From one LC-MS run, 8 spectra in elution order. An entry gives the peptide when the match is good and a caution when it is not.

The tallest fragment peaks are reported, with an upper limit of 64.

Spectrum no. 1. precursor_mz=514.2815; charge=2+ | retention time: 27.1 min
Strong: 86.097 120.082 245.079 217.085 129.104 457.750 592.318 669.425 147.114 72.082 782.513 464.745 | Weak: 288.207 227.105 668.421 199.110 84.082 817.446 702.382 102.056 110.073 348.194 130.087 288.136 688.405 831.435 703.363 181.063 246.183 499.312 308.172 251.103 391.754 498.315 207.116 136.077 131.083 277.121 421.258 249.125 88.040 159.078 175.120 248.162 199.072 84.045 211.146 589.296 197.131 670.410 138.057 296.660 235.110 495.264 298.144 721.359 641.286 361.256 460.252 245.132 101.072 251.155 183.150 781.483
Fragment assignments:
m/z 175.120: y(1) +R
m/z 288.207: y(2) +L
m/z 460.252: y(4) +GD
m/z 589.296: y(5) +E
m/z 702.382: y(6) +L
m/z 831.435: y(7) +E
m/z 464.745: y(8)^2 +P
m/z 197.131: b(2) +VP
m/z 72.082: Imm-V
m/z 84.045: Imm-E-H2O
m/z 86.097: Imm-L/I
m/z 88.040: Imm-D
m/z 102.056: Imm-E
Sequence: VPELEGDLR
Est. probability: 95%
Competing matches: none close
Modifications: none; Molecular formula: C44H74N12O16; Theoretical neutral mass: 1026.5346 Da; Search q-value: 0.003; Termini: one end was not made by the enzyme

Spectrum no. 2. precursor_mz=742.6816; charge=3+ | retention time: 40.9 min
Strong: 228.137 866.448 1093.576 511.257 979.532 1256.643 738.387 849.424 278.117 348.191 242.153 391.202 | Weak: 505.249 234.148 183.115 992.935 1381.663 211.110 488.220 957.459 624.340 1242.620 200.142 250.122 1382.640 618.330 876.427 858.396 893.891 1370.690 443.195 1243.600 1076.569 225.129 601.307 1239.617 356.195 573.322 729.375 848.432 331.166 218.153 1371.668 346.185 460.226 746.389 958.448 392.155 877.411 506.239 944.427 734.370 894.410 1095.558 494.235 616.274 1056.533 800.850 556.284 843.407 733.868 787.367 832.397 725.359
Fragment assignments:
m/z 218.153: y(2) +AK
m/z 800.850: y(14)^2
m/z 893.891: y(15)^2 +W
m/z 944.427: y(16)^2 +T
m/z 992.935: y(17)^2 +P
m/z 242.153: b(2) +LQ
m/z 200.142: y(2)-H2O
m/z 225.129: b(2)-NH3
Sequence: LQPTWN(deam)DLGDKYNSMEDAK
Est. probability: 30%
Competing matches: LQPTWNDLGDKYN(deam)SMEDAK (confidence 20%); other (confidence 50%)

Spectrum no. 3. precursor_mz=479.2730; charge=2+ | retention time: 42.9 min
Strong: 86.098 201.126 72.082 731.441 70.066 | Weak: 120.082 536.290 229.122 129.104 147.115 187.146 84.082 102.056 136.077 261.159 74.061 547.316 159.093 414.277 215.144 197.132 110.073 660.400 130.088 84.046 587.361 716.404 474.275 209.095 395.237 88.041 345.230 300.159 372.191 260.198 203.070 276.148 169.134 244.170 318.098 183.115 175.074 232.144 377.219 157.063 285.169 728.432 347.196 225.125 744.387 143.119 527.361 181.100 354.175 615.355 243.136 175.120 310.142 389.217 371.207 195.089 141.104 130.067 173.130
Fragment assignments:
m/z 147.115: y(1) +K
m/z 414.277: y(4) +PLG
m/z 527.361: y(5) +L
m/z 203.070: b(2) +SD
m/z 318.098: b(3) +D
m/z 129.104: y(1)-H2O
m/z 130.088: y(1)-NH3
m/z 175.074: a(2)
m/z 70.066: Imm-P
m/z 84.082: Imm-K-NH3
m/z 86.098: Imm-L/I
m/z 88.041: Imm-D
Sequence: SDDILPLGK
Est. probability: 75%
Competing matches: other (confidence 25%)

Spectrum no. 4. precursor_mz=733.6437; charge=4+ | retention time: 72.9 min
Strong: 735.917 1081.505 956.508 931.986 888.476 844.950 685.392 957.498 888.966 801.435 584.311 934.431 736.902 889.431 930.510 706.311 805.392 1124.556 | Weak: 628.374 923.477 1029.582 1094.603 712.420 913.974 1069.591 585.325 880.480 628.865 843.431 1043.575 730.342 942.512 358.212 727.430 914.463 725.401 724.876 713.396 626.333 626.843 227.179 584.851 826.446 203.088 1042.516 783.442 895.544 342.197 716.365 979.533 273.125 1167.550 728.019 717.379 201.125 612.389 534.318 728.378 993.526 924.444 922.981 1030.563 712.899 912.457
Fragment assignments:
m/z 534.318: y(10)^2
m/z 584.851: y(11)^2 +T
m/z 628.374: y(12)^2 +S
m/z 685.392: y(13)^2 +N
m/z 735.917: y(14)^2 +T
m/z 801.435: y(15)^2 +M
m/z 844.950: y(16)^2 +S
m/z 888.476: y(17)^2 +S
m/z 931.986: y(18)^2 +S
m/z 227.179: b(2) +II
m/z 956.508: b(8)
m/z 1069.591: b(9) +I
m/z 922.981: y(18)-H2O^2
m/z 923.477: y(18)-NH3^2
m/z 979.533: y(19)-H2O^2
m/z 924.444: b(17)-NH3^2
Sequence: IIDKLEEDISSSMTNSTAASRPPVTLR
Est. probability: 90%
Competing matches: none close
Modifications: none; Molecular formula: C123H211N35O45S; Theoretical neutral mass: 2930.5019 Da; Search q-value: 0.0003; Termini: one end was not made by the enzyme

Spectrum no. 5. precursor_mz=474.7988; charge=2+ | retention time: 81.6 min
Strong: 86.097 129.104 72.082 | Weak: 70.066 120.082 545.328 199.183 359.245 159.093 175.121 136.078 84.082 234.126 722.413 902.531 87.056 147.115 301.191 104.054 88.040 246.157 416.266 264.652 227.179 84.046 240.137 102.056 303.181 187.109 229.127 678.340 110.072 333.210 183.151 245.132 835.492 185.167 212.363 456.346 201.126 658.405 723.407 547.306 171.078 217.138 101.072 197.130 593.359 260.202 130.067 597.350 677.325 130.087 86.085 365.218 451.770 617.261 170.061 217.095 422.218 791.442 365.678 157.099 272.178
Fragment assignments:
m/z 147.115: y(1) +K
m/z 333.210: y(3) +SV
m/z 593.359: y(5) +FL
m/z 722.413: y(6) +E
m/z 835.492: y(7) +L
m/z 227.179: b(2) +LL
m/z 129.104: y(1)-H2O
m/z 130.087: y(1)-NH3
m/z 199.183: a(2)
m/z 72.082: Imm-V
m/z 84.046: Imm-E-H2O
m/z 84.082: Imm-K-NH3
m/z 86.097: Imm-L/I
m/z 102.056: Imm-E
m/z 120.082: Imm-F
Sequence: LLEFLSVK
Est. probability: 65%
Competing matches: other (confidence 35%)

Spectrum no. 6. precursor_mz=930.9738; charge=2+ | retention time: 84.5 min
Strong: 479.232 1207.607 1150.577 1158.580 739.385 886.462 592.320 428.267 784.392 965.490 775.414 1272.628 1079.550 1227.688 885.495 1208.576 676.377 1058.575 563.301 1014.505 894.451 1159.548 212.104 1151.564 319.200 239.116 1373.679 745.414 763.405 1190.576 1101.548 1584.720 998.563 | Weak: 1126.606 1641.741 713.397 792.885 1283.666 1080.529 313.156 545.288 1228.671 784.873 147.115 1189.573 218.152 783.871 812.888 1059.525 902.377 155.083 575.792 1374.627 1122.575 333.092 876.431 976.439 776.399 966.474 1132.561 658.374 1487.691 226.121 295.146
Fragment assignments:
m/z 428.267: y(4)
m/z 713.397: y(7) +GLD
m/z 885.495: y(9) +TA
m/z 998.563: y(10) +I
m/z 1126.606: y(11) +Q
m/z 1227.688: y(12) +T
m/z 333.092: b(3) +C(cam)GD
m/z 976.439: b(9)
Sequence: C(cam)GDSTLTQITAGLDPVGR
Est. probability: 90%
Competing matches: none close
Modifications: carbamidomethylation on C1; Molecular formula: C76H129N23O29S; Theoretical neutral mass: 1859.9047 Da; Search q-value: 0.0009; Termini: one end was not made by the enzyme

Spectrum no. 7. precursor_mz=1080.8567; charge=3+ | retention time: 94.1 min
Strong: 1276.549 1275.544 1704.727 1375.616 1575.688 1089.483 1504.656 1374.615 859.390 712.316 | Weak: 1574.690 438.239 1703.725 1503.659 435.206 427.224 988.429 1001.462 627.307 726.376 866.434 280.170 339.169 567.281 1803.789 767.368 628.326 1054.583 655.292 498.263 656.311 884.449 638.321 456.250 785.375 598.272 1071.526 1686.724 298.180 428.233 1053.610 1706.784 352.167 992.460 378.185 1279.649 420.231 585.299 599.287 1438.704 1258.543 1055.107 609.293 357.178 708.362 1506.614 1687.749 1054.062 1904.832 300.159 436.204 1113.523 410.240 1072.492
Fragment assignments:
m/z 1279.649: y(12)
m/z 1113.523: y(22)^2
m/z 352.167: b(3) +FGF
m/z 1803.789: b(17)
m/z 1089.483: b(21)-H2O^2
Sequence: FGFVTYSNVEEADAAMAASPHAVDGNTVELK
Est. probability: 45%
Competing matches: other (confidence 55%)

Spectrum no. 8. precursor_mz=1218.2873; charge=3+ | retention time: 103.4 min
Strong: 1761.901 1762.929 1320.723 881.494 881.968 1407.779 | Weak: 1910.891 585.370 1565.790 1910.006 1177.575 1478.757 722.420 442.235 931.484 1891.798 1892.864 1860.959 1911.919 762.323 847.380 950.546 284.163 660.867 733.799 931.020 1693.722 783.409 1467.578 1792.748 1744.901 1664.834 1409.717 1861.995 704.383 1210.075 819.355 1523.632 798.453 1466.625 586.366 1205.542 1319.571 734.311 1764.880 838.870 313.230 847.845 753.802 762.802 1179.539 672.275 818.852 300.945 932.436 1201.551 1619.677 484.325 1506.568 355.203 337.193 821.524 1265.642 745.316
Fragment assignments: no ion series assigned
Sequence: no confident match

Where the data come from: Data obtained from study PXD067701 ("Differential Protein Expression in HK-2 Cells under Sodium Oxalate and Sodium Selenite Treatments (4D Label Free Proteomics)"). Organism(s): Homo sapiens. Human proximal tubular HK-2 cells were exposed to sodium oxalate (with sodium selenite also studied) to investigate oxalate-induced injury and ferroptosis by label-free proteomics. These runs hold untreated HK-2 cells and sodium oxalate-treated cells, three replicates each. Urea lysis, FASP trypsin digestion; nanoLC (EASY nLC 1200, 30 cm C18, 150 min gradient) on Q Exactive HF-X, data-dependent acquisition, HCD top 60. Sample details: strain: HK-2; material: cells. Protein cleavage by trypsin. For these spectra the fragmentation method was HCD.